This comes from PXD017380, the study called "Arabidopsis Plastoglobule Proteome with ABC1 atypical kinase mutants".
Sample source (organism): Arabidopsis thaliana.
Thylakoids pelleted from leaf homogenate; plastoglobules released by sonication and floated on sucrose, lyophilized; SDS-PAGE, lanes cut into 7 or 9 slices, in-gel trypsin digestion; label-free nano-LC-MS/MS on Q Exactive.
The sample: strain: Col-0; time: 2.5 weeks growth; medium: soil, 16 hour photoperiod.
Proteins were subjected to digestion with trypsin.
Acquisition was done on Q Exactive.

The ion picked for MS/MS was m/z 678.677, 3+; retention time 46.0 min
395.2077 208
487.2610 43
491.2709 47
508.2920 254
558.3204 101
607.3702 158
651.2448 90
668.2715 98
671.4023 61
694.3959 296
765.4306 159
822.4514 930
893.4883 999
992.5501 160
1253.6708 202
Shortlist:
1. DFYNGAIGGFVAGASVLGYR [90%]
Modifications: none; Source protein: Outer envelope pore protein 16-3, chloroplastic/mitochondrial (OEP163, O48528); Residues: 91-110
Assigned peaks:
893.4883 y9
822.4514 y8
694.3959 y6
508.2920 y4
395.2077 y3
1253.6708 y13
992.5501 y10
765.4306 y7
668.2715 b6
651.2448 b6-NH3